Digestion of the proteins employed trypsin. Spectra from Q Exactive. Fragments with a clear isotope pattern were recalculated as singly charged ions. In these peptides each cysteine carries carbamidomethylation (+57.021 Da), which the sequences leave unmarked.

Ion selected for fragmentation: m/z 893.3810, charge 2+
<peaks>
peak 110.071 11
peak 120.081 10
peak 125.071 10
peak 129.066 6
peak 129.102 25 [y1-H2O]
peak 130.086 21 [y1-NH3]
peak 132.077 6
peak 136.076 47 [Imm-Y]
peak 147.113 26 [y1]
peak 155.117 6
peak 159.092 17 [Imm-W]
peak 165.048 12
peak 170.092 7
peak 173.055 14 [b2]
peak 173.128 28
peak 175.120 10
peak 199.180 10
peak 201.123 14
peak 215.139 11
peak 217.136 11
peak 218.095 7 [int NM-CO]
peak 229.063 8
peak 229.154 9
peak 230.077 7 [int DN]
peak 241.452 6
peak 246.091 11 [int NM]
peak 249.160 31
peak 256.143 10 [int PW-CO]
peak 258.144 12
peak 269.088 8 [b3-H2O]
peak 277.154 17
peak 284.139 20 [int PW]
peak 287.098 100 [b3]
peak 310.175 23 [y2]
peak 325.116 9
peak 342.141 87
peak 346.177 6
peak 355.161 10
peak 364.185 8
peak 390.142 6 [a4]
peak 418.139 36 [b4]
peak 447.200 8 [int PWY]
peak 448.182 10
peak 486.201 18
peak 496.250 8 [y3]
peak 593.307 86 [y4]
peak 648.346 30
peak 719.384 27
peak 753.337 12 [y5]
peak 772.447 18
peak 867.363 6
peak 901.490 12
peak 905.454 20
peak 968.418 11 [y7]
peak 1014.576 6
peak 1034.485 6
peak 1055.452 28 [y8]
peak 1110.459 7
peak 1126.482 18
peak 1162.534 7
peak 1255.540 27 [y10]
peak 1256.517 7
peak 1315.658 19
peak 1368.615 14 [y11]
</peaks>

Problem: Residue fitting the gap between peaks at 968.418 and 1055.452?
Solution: The gap comes to 87.034. The residue that fits is serine (S), residue mass 87.032.

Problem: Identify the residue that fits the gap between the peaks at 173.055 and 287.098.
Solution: The difference is 114.043, which corresponds to asparagine (N), residue mass 114.043.

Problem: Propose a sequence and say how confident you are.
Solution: GDNMIEASTNCPWYK (confident)

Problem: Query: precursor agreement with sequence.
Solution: The deviation from the calculated m/z of 893.3822 is -1.3 ppm.

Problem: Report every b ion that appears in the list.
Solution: b2, b3 and b4.

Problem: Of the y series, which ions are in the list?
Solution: y1, y2, y3, y4, y5, y7, y8, y10 and y11.